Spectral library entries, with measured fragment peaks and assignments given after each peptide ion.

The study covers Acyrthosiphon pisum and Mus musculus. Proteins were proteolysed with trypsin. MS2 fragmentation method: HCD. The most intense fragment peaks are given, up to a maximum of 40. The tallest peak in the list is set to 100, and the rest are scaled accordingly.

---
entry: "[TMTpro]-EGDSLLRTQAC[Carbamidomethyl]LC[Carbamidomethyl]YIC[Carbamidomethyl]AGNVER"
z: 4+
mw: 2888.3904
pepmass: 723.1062
MZ: [110.071,120.081,136.076,159.092,175.119,178.053,210.026,217.134,230.171,288.204,305.215,388.288,451.321,548.374,564.405,574.295,595.284,606.307,645.333,652.861,674.384,688.380,693.337,702.044,754.397,768.395,792.495,805.363,810.939,824.937,859.448,890.954,904.953,908.964,918.447,940.969,972.487,975.004,986.484,1081.511]
relInt: [28,21,82,7,28,14,12,8,11,34,9,10,28,34,9,33,7,10,35,19,10,37,9,30,13,62,10,100,15,36,44,24,62,23,30,12,16,13,16,18]
annotation: [null,null,"imm. Y",null,"y1",null,null,null,null,null,"intact tag",null,null,null,null,"y5",null,"b3","y6","b9++",null,"b10++","b4",null,null,"b11++",null,"y7",null,"b12++",null,null,"b13++",null,"y8",null,null,null,"b14++","y9"]
Match confidence: very strong, 99%

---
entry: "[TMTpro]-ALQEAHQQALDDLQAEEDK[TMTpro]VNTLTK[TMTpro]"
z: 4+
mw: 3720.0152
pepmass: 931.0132
MZ: [110.071,230.170,305.215,376.252,451.321,463.773,477.771,486.284,489.336,541.800,550.313,552.368,605.829,617.395,641.348,665.453,697.891,702.395,706.370,706.459,746.438,755.404,766.500,812.917,817.475,819.452,869.459,880.544,893.018,926.758,927.008,928.538,933.487,954.534,979.612,992.565,1049.108,1164.135,1189.643,1220.677]
relInt: [80,30,19,16,36,20,37,36,17,73,21,43,82,21,75,21,25,16,45,31,58,30,23,62,100,24,19,43,17,27,33,29,19,33,16,19,19,21,36,17]
annotation: ["imm. H",null,"intact tag","b1","y1",null,"b6++",null,"b2","b7++",null,"y2","b8++","b3","b9++","y3","b10++",null,null,"y7++","b4","b11++","y4","b12++","b5",null,"b13++","y5","y10++","p-NH3++++","p-NH3++++ iso1","y11++","b14++","b6","y6","y12++","y13++","y15++",null,"y16++"]
Match confidence: very strong, 99%